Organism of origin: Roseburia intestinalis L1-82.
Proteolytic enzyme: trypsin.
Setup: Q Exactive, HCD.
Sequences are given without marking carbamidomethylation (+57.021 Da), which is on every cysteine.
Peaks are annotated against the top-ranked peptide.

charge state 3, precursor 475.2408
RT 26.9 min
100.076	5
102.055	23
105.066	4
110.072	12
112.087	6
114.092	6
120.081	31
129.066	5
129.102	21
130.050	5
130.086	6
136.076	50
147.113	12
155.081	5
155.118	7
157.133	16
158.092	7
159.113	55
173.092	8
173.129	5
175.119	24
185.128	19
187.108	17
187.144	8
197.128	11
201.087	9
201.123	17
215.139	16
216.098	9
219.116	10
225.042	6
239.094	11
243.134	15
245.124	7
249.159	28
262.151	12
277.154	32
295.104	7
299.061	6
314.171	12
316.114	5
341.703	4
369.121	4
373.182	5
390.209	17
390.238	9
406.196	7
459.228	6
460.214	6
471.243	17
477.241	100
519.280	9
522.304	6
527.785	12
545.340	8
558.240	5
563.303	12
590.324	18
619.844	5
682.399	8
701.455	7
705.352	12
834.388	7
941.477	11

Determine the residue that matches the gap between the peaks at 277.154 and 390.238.
The separation is 113.084, consistent with leucine or isoleucine (L/I) at residue mass 113.084.

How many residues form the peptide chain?
12 residues in total.

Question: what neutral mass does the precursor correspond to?
Result 1422.701 Da; calc: (m/z − 1.00728) × 3.

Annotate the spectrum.
175.119 [y1], 262.151 [y2], 390.209 [y3], 477.241 [y4], 705.352 [y6], 277.154 [b2], 390.238 [b3], 519.280 [b4], 590.324 [b5], 834.388 [b7], 158.092 [y1-NH3], 245.124 [y2-NH3], 373.182 [y3-NH3], 459.228 [y4-H2O], 460.214 [y4-NH3], 249.159 [a2], 173.092 [int EA-CO], 173.129 [int IS-CO], 201.087 [int EA], 201.123 [int IS], 215.139 [int LE-CO], 216.098 [int SQ], 243.134 [int LE], 314.171 [int LEA], 316.114 [int AED], 406.196 [int YLE], 102.055 [imm E], 112.087 [imm R-NH3], 136.076 [imm Y]

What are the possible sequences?
IYLEAEDISQSR
Conf.: secure, 99%

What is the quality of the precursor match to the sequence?
Since the calculated m/z is 475.2403, the error works out to +1.1 ppm.

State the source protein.
Uncharacterized protein (RIL182_02928, C7GAD6), residues 12 to 23.

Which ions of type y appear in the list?
y1, y2, y3, y4 and y6.